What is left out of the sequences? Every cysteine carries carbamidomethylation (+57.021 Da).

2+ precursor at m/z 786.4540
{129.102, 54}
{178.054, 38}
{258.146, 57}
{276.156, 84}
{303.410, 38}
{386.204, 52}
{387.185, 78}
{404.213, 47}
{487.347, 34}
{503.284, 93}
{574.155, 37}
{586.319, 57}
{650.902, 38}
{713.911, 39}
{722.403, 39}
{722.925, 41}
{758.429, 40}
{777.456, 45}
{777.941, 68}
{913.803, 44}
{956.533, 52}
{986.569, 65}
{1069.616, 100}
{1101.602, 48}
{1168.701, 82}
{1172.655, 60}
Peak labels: 276.156 y2, 404.213 y3, 503.284 y4, 986.569 y8, 1101.602 y9, 1172.655 y10, 722.403 y13^2+, 586.319 b6, 956.533 b9, 1069.616 b10, 1168.701 b11, 129.102 y1-H2O, 258.146 y2-H2O, 386.204 y3-H2O, 387.185 y3-NH3, 777.456 precursor-H2O^2+, 777.941 precursor-NH3^2+
Suggested sequence: KGTLADKEIIVQEK
Match probability: 0.99
Molecular formula: C69H122N18O23 | Calculated mass: 1570.8930 Da

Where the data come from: Proteolysis was carried out with trypsin. For these measurements the instrument was Q Exactive and fragmentation was done by HCD.